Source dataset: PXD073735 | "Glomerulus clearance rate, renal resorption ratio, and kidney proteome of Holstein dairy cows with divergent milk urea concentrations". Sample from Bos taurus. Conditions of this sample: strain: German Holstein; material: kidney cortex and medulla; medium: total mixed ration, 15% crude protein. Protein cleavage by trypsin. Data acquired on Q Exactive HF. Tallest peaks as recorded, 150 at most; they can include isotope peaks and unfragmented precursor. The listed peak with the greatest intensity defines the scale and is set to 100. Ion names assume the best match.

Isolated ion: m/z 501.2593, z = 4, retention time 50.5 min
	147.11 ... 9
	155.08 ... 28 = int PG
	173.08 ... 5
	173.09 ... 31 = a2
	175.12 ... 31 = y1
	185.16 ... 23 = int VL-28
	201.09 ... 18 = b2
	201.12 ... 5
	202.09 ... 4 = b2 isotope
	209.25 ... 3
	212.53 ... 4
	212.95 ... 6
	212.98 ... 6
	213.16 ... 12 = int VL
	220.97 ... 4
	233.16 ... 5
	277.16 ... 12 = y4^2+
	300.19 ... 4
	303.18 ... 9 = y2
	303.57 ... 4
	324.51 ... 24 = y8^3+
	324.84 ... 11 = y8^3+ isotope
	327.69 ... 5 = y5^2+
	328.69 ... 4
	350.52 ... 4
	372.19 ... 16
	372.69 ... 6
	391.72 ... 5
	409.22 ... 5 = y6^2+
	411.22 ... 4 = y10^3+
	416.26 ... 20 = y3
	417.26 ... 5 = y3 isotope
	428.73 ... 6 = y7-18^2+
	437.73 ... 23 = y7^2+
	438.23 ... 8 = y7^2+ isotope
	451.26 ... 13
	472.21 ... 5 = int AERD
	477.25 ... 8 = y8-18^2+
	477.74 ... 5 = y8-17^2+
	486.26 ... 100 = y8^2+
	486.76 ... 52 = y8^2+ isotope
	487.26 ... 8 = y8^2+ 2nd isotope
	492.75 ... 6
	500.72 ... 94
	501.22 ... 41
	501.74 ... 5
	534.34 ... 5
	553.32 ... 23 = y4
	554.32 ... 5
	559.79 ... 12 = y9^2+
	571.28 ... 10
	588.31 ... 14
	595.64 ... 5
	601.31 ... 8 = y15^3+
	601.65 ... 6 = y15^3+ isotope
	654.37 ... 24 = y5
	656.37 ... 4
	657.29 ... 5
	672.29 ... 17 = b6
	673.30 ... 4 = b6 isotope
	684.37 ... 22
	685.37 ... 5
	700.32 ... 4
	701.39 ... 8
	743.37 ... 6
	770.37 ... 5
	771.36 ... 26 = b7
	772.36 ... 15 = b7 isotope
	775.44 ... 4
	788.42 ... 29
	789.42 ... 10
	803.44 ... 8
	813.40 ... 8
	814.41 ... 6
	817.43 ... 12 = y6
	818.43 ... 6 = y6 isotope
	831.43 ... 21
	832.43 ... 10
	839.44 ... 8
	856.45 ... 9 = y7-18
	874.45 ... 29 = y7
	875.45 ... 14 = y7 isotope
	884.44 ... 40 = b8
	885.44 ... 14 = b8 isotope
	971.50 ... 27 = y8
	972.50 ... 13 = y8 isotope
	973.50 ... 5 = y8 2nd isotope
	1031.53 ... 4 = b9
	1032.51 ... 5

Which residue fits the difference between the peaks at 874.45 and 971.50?
The spacing of 97.05 matches proline (P), whose residue mass is 97.05.

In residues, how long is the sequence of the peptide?
A total of 17 residues.

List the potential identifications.
AEAERDVLFPGYTHLQR, 99%

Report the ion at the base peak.
m/z 486.26 is assigned as y8^2+, that is, the last 8 residues (PGYTHLQR), charge 2+.

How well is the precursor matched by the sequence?
The expected m/z is 501.2590, making the error +0.6 ppm.